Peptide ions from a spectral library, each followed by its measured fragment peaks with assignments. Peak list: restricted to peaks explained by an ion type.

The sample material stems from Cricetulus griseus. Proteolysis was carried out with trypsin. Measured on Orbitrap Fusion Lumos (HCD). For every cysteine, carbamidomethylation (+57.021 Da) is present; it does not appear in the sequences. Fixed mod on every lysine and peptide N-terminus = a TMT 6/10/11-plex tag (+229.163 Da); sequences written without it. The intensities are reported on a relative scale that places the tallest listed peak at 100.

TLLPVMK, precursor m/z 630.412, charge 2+
169.133	2	internal PV-CO
197.128	4	internal PV
230.170	42	whole tag
303.223	9	a1+
331.218	33	b1+
376.276	21	y1+
416.307	12	a2+
426.291	7	b2-H2O+
444.301	64	b2+
507.316	25	y2+
529.391	11	a3+
539.375	1	b3-H2O+
557.386	52	b3+
606.384	6	y3+
621.406	4	parent-H2O++
654.438	3	b4+
685.426	1	y4-H2O+
703.437	100	y4+
725.512	3	a5+
753.506	9	b5+
816.521	19	y5+
884.546	3	b6+
929.605	10	y6+
Confidence: almost certain, 99%

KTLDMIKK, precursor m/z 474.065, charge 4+
230.171	100	whole tag
294.218	9	b1++
344.742	7	b2++
376.277	24	y1+
458.797	46	b4++
489.334	24	y4++
524.318	9	b5++
546.847	9	y5++
587.429	5	b1+
603.389	5	y6++
653.913	9	y7++
916.588	10	b4+
1047.630	5	b5+
Confidence: almost certain, 99%

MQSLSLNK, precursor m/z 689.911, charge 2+
216.098	1	internal QS
230.170	100	whole tag
333.217	18	a1+
361.212	31	b1+
376.277	20	y1+
461.275	9	a2+
473.292	4	y2-NH3+
489.270	25	b2+
490.320	24	y2+
548.308	11	a3+
558.292	4	b3-H2O+
576.302	31	b3+
603.404	16	y3+
671.376	5	b4-H2O+
672.426	2	y4-H2O+
680.906	3	parent-H2O++
681.398	6	parent-NH3++
748.423	5	a5+
758.408	8	b5-H2O+
776.418	32	b5+
803.520	11	y5+
861.507	5	a6+
871.492	7	b6-H2O+
889.503	11	b6+
890.552	18	y6+
975.551	2	a7+
1000.600	3	y7-H2O+
1001.584	7	y7-NH3+
1003.545	11	b7+
1018.610	14	y7+
Confidence: almost certain, 99%